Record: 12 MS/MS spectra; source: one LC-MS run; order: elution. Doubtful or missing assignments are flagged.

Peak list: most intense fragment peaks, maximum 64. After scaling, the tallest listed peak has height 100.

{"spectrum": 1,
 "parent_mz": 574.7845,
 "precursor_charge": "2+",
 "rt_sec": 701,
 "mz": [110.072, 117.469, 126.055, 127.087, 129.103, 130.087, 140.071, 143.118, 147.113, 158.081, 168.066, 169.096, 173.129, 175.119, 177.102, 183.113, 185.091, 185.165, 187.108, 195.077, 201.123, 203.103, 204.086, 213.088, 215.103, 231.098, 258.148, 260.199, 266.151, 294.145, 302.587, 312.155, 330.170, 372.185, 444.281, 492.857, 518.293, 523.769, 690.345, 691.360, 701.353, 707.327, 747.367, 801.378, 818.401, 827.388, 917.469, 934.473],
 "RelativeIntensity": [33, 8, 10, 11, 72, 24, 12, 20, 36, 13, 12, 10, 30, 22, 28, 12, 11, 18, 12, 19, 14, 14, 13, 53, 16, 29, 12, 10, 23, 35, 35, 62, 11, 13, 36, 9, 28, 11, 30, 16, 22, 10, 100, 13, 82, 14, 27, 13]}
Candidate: ETVAGGDGSNIK with an M+1 precursor
Posterior probability: 99%
Elemental formula: C46H78N14O20
Peak assignments:
- 747.367: y8
- 818.401: y9
- 129.103: y1-H2O
- 312.155: b3-H2O
- 213.088: b2-H2O
- 147.113: y1
- 690.345: y7
- 173.129: int TV-CO
- 231.098: b2
- 518.293: y5
- 917.469: y10
- 130.087: y1-NH3
- 201.123: int TV
- 203.103: a2
- 801.378: y9-NH3
- 183.113: int TV-H2O
- 330.170: b3
- 260.199: y2

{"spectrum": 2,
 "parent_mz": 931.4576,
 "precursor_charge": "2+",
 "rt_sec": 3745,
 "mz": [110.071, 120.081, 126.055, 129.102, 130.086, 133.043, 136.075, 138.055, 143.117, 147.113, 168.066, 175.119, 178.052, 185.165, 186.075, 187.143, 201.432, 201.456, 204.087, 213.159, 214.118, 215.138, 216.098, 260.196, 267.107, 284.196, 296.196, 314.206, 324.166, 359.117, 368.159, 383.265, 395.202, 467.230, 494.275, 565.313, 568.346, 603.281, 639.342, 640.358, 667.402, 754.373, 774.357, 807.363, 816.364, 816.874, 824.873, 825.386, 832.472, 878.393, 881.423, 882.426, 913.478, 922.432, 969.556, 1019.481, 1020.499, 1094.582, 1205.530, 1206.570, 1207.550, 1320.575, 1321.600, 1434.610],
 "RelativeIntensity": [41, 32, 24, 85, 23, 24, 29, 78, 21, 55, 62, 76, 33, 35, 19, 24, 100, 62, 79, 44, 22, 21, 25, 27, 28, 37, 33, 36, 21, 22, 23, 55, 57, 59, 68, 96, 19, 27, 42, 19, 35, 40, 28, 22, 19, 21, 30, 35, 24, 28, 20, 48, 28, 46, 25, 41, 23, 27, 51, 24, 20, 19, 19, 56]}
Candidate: VLTLNDGEHQDSTLYR with an M+1 precursor
Posterior probability: 99%
Elemental formula: C79H125N23O29
Peak assignments:
- 175.119: y1
- 1434.610: y12
- 1205.530: b11-NH3
- 882.426: y7
- 922.432: precursor-NH3++
- 213.159: b2
- 639.342: y5
- 1019.481: y8
- 110.071: imm. H
- 754.373: y6
- 314.206: b3
- 825.386: b8-NH3
- 185.165: a2
- 296.196: b3-H2O
- 824.873: y14++
- 136.075: imm. Y
- 774.357: y13++
- 603.281: y10++
- 881.423: y15++
- 816.364: y14-NH3++
- 1320.575: y11

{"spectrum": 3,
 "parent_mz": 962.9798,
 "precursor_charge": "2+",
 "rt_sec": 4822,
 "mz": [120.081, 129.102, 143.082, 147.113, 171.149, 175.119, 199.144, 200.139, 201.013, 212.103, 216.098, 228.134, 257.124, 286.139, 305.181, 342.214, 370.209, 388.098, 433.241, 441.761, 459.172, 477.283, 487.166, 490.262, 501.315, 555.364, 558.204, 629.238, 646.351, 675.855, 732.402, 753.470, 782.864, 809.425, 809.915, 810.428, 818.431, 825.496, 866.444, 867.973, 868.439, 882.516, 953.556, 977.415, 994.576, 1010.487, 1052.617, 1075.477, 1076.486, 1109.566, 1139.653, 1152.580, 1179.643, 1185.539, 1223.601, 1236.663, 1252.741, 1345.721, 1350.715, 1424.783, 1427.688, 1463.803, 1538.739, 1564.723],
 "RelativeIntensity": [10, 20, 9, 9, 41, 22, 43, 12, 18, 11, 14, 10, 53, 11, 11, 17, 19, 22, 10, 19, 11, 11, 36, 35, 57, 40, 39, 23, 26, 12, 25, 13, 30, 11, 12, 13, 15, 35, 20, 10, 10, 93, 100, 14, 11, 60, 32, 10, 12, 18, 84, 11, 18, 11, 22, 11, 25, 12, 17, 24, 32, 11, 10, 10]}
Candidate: AANLQGFNVGSGYGVGGASAK
Posterior probability: 75%
Peak assignments:
- 1010.487: y12
- 257.124: b3
- 490.262: y6
- 1427.688: y16
- 646.351: y8
- 1223.601: y14
- 866.444: y10
- 129.102: y1-H2O
- 370.209: b4
- 1109.566: y13
- 342.214: a4
- 216.098: int GAS
- 200.139: y2-H2O
- 809.425: y9
- 305.181: y3
- 1538.739: y17-NH3
- 120.081: imm. F
- 433.241: y5
- 147.113: y1
- 143.082: b2

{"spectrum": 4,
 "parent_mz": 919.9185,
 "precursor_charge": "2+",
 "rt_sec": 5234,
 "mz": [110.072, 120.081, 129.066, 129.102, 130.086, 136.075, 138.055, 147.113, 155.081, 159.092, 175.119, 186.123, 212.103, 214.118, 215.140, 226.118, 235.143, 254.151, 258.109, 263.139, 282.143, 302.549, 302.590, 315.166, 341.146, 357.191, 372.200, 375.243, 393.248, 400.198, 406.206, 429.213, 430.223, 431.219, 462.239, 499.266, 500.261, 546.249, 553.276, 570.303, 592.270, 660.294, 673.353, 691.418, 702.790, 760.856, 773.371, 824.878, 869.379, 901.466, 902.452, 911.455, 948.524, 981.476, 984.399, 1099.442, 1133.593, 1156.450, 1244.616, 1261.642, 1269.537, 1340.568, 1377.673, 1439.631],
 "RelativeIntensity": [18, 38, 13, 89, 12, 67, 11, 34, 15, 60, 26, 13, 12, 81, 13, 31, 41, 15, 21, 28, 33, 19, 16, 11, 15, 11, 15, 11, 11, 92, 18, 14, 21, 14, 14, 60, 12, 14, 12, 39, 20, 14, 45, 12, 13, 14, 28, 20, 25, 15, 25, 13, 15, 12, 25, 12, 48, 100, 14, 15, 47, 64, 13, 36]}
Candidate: (cam)-VGWVAIGDDNYGEGSSR
Posterior probability: 70%
Peak assignments:
- 1156.450: y11
- 400.198: b3
- 129.102: a1
- 214.118: b2
- 136.075: imm. Y
- 1340.568: y13
- 499.266: b4
- 159.092: imm. W
- 1269.537: y12
- 570.303: b5
- 1439.631: y14
- 175.119: y1
- 984.399: y9
- 869.379: y8
- 592.270: y6
- 406.206: y4
- 372.200: a3
- 186.123: a2
- 1099.442: y10
- 357.191: int WVA

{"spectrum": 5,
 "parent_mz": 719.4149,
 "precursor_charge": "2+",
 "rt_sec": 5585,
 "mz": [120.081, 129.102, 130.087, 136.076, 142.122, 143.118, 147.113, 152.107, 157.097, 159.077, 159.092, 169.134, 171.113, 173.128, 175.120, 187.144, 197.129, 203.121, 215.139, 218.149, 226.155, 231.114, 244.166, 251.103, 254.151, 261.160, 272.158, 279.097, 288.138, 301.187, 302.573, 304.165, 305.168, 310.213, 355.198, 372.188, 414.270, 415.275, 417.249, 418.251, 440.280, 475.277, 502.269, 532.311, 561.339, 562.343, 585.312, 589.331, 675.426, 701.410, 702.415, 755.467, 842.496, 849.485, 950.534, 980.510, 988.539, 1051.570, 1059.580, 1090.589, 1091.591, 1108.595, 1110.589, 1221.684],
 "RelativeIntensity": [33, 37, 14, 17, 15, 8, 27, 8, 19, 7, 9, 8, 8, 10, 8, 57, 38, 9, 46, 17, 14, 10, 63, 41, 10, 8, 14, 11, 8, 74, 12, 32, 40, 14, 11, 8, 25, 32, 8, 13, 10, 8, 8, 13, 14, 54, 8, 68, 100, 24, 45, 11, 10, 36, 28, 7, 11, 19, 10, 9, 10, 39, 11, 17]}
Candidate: LTLGTTFIGSQVAK with an M+2 precursor
Posterior probability: 99%
Elemental formula: C65H110N16O20
Peak assignments:
- 589.331: y6
- 187.144: a2
- 215.139: b2
- 702.415: y7
- 1108.595: y11
- 197.129: b2-H2O
- 129.102: y1-H2O
- 849.485: y8
- 120.081: imm. F
- 950.534: y9
- 147.113: y1
- 1051.570: y10
- 218.149: y2
- 1221.684: y12
- 310.213: b3-H2O
- 130.087: y1-NH3
- 272.158: int TLG
- 532.311: y5
- 254.151: int TLG-H2O
- 1091.591: y11-H2O isotope
- 1090.589: y11-H2O
- 372.188: int GSQV

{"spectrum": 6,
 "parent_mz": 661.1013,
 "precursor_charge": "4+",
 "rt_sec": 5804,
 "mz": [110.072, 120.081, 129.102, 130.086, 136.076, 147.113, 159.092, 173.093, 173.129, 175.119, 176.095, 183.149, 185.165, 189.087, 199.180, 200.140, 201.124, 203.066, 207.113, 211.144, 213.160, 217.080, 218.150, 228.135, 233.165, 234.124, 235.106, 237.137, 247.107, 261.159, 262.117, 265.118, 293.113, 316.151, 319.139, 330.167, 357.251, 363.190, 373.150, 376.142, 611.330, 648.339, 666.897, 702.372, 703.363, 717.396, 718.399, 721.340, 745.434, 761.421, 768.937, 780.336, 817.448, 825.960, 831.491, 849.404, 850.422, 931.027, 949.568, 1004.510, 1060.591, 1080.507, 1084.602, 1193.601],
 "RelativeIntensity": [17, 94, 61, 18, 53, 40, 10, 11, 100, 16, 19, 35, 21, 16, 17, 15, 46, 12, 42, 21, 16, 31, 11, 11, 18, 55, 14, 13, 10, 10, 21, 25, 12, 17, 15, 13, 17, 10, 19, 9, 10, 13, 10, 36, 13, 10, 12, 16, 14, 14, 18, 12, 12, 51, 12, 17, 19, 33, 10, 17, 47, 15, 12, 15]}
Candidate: TVEYTADPINGFNAVVHREPLVAK with an M+1 precursor
Posterior probability: 90%
Elemental formula: C119H186N32O36
Peak assignments:
- 173.129: a2
- 120.081: imm. F
- 129.102: y1-H2O
- 136.076: imm. Y
- 825.960: y15++
- 201.124: b2
- 147.113: y1
- 931.027: y17++
- 768.937: y14++
- 130.086: y1-NH3
- 110.072: imm. H
- 319.139: int NGF
- 200.140: y2-H2O
- 330.167: b3
- 780.336: b7
- 817.448: y15-NH3++
- 218.150: y2
- 666.897: y12++
- 949.568: y8

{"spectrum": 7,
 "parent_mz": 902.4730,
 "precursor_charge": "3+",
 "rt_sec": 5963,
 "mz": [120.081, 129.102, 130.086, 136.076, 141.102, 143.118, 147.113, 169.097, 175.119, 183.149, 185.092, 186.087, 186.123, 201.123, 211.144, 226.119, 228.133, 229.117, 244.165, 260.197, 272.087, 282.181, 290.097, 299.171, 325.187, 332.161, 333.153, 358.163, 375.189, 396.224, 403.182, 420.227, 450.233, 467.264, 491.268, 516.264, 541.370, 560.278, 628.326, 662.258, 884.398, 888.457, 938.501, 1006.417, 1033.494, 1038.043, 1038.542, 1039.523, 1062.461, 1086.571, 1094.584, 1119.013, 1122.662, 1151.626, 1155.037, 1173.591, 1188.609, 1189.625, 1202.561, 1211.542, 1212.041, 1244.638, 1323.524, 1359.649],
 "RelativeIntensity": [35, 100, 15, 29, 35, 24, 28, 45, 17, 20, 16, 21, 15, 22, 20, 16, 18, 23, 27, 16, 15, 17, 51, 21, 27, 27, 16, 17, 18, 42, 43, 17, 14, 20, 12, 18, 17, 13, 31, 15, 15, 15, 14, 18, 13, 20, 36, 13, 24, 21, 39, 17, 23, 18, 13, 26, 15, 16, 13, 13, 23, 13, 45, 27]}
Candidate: SSDLILAEVGVKDYGDKENEPLALK with an M+2 precursor
Posterior probability: 85%
Elemental formula: C119H195N29O42
Peak assignments:
- 129.102: y1-H2O
- 290.097: b3
- 403.182: b4
- 1094.584: y20++
- 1038.542: y19++ isotope
- 136.076: imm. Y
- 147.113: y1
- 1038.043: y19++
- 375.189: a4
- 516.264: b5
- 541.370: y5
- 282.181: int PLA
- 260.197: y2
- 130.086: y1-NH3
- 888.457: y16++
- 272.087: b3-H2O

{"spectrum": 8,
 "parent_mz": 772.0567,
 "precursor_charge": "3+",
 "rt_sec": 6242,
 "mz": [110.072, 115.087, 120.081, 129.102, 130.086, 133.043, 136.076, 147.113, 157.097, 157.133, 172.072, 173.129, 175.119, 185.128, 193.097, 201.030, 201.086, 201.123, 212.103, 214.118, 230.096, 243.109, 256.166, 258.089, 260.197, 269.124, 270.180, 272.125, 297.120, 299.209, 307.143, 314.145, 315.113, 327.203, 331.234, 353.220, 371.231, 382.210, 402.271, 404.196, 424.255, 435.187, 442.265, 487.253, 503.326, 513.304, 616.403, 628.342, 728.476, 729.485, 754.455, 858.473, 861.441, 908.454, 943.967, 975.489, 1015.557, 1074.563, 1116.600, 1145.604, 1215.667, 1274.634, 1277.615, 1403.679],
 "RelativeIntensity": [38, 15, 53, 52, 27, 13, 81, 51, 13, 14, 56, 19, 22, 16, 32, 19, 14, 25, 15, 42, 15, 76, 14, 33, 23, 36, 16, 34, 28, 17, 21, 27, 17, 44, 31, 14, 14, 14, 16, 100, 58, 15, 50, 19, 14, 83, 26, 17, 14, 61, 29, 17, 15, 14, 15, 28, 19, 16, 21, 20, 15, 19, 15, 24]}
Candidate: GNAALAANNLEEAVNHYTEAIK with an M+1 precursor
Posterior probability: 99%
Elemental formula: C99H157N29O35
Peak assignments:
- 136.076: imm. Y
- 243.109: b3
- 172.072: b2
- 129.102: y1-H2O
- 147.113: y1
- 442.265: y4-H2O
- 327.203: int AALA
- 110.072: imm. H
- 331.234: y3
- 297.120: b4-NH3
- 975.489: y8
- 130.086: y1-NH3
- 314.145: b4
- 1403.679: y12
- 260.197: y2
- 1145.604: y10
- 1274.634: y11
- 1074.563: y9
- 943.967: y17++
- 861.441: y7
- 908.454: y16++
- 256.166: int AAL

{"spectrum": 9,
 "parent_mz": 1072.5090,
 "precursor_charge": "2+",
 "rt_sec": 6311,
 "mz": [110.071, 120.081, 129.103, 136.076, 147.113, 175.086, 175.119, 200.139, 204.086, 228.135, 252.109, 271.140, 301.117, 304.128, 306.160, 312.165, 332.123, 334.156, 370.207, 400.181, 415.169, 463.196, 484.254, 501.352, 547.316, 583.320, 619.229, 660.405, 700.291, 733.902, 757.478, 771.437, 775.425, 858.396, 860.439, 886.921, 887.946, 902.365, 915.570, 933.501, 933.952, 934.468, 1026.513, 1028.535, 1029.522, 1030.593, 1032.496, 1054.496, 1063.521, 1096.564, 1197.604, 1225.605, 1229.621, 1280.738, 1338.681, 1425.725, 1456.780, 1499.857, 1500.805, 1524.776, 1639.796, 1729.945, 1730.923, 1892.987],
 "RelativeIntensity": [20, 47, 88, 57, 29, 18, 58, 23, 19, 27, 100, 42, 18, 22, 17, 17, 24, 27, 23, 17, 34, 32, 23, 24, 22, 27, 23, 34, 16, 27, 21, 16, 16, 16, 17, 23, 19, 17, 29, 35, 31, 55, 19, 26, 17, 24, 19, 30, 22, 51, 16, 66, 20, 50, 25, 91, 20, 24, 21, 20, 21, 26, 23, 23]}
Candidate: SSGGGSADVSIEYSADLSALTR with an M+1 precursor
Posterior probability: 99%
Elemental formula: C88H143N25O37
Peak assignments:
- 1425.725: y13
- 1225.605: y11
- 175.119: y1
- 136.076: imm. Y
- 1096.564: y10
- 933.501: y9
- 660.405: y6
- 1338.681: y12
- 619.229: b8
- 547.316: y5
- 1639.796: y15
- 1524.776: y14
- 700.291: b9-H2O
- 775.425: y7

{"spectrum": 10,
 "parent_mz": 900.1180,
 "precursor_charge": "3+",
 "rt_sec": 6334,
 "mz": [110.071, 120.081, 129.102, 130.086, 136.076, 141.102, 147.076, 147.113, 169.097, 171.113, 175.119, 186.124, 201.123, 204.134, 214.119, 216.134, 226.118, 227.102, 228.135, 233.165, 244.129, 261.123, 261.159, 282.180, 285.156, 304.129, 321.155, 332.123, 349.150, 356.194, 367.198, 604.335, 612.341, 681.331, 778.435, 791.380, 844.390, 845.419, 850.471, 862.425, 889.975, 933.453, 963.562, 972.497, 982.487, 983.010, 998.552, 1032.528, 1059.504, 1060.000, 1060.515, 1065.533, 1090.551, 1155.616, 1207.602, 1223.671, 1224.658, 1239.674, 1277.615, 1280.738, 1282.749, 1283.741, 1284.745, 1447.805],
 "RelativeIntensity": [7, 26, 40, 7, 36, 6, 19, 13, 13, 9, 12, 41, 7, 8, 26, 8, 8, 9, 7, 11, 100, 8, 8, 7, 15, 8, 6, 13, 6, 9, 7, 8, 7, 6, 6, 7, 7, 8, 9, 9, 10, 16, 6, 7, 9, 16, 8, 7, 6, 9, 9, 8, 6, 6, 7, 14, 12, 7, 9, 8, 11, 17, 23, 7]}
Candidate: NVAAYSKPEVVEQFYKYWQYGK with an M+1 precursor
Posterior probability: 90%
Elemental formula: C129H181N29O35
Peak assignments:
- 186.124: a2
- 129.102: y1-H2O
- 136.076: imm. Y
- 120.081: imm. F
- 214.119: b2
- 285.156: b3
- 147.113: y1
- 982.487: y15++
- 356.194: b4
- 204.134: y2
- 972.497: y7
- 844.390: y6
- 367.198: y3
- 130.086: y1-NH3
- 681.331: y5
- 349.150: int QYG

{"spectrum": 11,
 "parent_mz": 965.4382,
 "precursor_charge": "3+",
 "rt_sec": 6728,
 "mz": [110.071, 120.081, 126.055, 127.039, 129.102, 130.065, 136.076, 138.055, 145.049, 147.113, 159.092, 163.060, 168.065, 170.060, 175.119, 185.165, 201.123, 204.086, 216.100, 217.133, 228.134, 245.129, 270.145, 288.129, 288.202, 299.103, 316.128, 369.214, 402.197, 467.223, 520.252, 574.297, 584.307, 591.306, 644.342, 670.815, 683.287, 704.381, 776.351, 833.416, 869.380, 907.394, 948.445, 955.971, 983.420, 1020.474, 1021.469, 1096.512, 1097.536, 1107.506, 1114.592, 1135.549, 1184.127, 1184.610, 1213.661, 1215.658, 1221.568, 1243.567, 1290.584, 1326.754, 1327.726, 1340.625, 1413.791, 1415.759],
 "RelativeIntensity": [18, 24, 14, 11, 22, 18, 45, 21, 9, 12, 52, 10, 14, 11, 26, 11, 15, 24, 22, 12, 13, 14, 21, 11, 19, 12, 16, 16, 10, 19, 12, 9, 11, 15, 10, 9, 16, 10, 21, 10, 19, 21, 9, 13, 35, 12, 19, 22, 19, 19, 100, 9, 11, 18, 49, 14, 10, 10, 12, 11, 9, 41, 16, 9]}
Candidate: REDYQLTDISDDGYLSLMSDNGDLR with an M+3 precursor
Posterior probability: 90%
Elemental formula: C120H187N33O48S
Peak assignments:
- 136.076: imm. Y
- 175.119: y1
- 907.394: y8
- 776.351: y7
- 1107.506: y10
- 288.202: y2
- 1021.469: y9 isotope
- 1020.474: y9
- 1221.568: b10
- 574.297: y5

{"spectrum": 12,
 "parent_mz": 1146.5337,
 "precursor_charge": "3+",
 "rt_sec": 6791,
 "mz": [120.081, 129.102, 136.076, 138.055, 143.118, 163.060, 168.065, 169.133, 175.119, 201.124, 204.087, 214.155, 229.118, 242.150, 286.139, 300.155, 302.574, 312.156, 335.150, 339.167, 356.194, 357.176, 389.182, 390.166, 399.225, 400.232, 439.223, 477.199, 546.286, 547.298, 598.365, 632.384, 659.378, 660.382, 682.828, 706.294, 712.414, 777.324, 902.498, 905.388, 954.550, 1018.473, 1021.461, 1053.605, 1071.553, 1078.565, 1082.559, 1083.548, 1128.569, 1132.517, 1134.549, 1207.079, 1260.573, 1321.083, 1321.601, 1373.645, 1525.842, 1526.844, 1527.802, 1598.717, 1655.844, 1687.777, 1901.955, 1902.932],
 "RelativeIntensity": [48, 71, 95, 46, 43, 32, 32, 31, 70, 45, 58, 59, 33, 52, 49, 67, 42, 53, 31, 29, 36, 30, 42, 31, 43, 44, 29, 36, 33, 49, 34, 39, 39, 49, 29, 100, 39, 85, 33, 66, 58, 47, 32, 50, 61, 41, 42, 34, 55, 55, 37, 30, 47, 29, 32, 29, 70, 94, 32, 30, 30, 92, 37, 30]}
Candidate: QIDVEVIGARDE(cam)EYDQFLQNLQAGGAGEC(cam)R
Posterior probability: 10%
Alternative assignments: QIDVEVIGARDEE(cam)YDQFLQNLQAGGAGEC(cam)R, 10%; QIDVEVIGARD(cam)EEYDQFLQNLQAGGAGEC(cam)R, 10%; QIDVEVIGARDEEYD(cam)QFLQNLQAGGAGEC(cam)R, 5%
Positional isomers that this scan does not fully resolve.
Peak assignments under the best match:
- 706.294: y7
- 136.076: imm. Y
- 777.324: y8
- 175.119: y1
- 905.388: y9
- 214.155: a2
- 1132.517: y11
- 242.150: b2
- 120.081: imm. F
- 1018.473: y10
- 1260.573: y12
- 399.225: int EVIG
- 356.194: int LQN
- 335.150: y2
- 357.176: b3
- 1598.717: y28++
- 439.223: b4-NH3
- 339.167: b3-H2O
- 1373.645: y13
- 1321.083: y23++

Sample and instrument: The sample was obtained from Tenebrio molitor. Experimental condition: material: ovary; time: 1 days post-eclosion. Proteolysis was carried out with trypsin. MS/MS on Q Exactive HF, fragmentation by HCD.